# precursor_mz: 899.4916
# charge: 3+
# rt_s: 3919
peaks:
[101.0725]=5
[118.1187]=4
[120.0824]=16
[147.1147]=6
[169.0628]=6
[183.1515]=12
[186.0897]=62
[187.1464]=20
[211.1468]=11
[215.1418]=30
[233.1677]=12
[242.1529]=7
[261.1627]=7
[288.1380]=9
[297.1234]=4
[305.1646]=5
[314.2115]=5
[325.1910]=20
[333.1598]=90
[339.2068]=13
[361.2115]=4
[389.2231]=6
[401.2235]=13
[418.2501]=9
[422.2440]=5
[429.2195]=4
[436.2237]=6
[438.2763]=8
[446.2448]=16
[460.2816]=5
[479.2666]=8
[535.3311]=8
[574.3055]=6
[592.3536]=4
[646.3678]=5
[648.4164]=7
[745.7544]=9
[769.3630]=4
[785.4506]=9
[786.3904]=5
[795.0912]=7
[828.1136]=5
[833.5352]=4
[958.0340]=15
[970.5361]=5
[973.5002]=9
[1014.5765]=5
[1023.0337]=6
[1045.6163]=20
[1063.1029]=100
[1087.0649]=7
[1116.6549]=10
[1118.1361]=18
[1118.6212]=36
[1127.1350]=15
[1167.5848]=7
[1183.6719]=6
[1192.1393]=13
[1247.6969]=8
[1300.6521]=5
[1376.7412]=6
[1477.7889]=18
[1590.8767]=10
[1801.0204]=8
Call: TIVPIQVAVESVVGHPQFVSFDAEK 0.90
Mods: none; Mass error: +11.4 ppm; Cleavages seen: 8 of 24; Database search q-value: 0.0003; Taxon: Leuconostoc gelidum; Residues whose order the peaks leave open: T1-I2, P4-I5, A8-H15, P16-F21, D22-E24
Fragment ions: b2 (215.1418), a2 (187.1464), b21²⁺ (1118.1361), imm(F) (120.0824), y22²⁺ (1192.1393), y18²⁺ (973.5002), y20²⁺ (1087.0649), y10 (1167.5848), y22³⁺ (795.0912), y1 (147.1147), y19²⁺ (1023.0337), imm(Q) (101.0725), y23³⁺ (828.1136), b3 (314.2115)
Apparently also in the isolation window: EANMLNIPVVAMIDTNANPEVVDVK (3+, m/z 899.47): y3 (361.2115), y4 (460.2816), y7 (785.4506), b7 (786.3904), y9 (970.5361), y12 (1300.6521)

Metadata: The enzyme used for digestion was trypsin. Fragmentation was carried out by HCD, with Q Exactive HF-X as the instrument.